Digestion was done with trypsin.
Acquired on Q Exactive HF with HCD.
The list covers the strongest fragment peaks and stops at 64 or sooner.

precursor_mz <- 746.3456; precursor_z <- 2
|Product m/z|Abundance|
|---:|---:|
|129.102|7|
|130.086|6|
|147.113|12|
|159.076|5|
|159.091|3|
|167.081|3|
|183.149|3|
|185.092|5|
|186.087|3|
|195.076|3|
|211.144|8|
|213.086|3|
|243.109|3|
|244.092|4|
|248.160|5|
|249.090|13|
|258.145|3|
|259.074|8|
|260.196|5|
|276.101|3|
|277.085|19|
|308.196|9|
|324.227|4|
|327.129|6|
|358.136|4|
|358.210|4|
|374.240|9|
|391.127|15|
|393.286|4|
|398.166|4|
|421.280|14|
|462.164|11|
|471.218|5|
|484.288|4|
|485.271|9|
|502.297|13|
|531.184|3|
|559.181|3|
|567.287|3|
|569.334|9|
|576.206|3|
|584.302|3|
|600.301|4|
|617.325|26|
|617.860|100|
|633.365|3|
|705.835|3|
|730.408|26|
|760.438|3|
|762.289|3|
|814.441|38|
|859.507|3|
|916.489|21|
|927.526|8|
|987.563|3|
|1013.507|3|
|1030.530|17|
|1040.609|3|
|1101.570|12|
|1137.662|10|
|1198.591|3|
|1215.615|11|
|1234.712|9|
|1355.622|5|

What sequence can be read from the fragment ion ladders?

With a charge of 2+, the precursor at m/z 746.3456 amounts to 1490.677 Da as a neutral molecule.

Stepping through the y ions from the C-terminus, beginning from water plus a proton (19.018):
y1 147.113: +128.095 = K
y2 260.196: +113.083 = L/I
y3 374.240: +114.044 = N
y4 502.297: +128.057 = Q
y5 617.325: +115.028 = D
y6 730.408: +113.083 = L/I
y7 916.489: +186.081 = W
y8 1030.530: +114.041 = N
y9 1101.570: +71.040 = A
y10 1215.615: +114.045 = N
From the last y ion to the whole peptide (MH+): 276.07 = a gap (could be E + M(+15.99), in either order)

b ladder as read from the N-terminus, with a proton (1.007) as the base:
b2 277.085: +276.078 = a gap (could be E + M(+15.99), in either order)
b3 391.127: +114.042 = N
b4 462.164: +71.037 = A
b5 576.206: +114.042 = N
b6 762.289: +186.083 = W

From these steps alone: [276.078 Da]NANWLDQNLK. L stands for leucine or isoleucine, which have the same mass.

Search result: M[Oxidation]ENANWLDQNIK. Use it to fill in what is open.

Gap 276.078 -> M[Oxidation]E (276.078)
Total: 1490.682 Da calculated, 1490.677 Da from the precursor.

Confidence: very high
Marked peaks: y1-H2O 129.102 | y1-NH3 130.086 | y1 147.113 | immonium W 159.091 | int. NA 186.087 | b2-CH4SO 213.086 | int. QN 243.109 | int. EN 244.092 | a2 249.090 | b2-H2O 259.074 | y2 260.196 | b2 277.085 | b3-CH4SO 327.129 | int. DQN 358.136 | y3 374.240 | b3 391.127 | b4-CH4SO 398.166 | b4 462.164 | int. LDQN 471.218 | y4-H2O 484.288 | y4-NH3 485.271 | y4 502.297 | b5-NH3 559.181 | b5 576.206 | y5-NH3 600.301 | y5 617.325 | y6 730.408 | b6 762.289 | y7 916.489 | y8-NH3 1013.507 | y8 1030.530 | y9 1101.570 | y10-NH3 1198.591 | y10 1215.615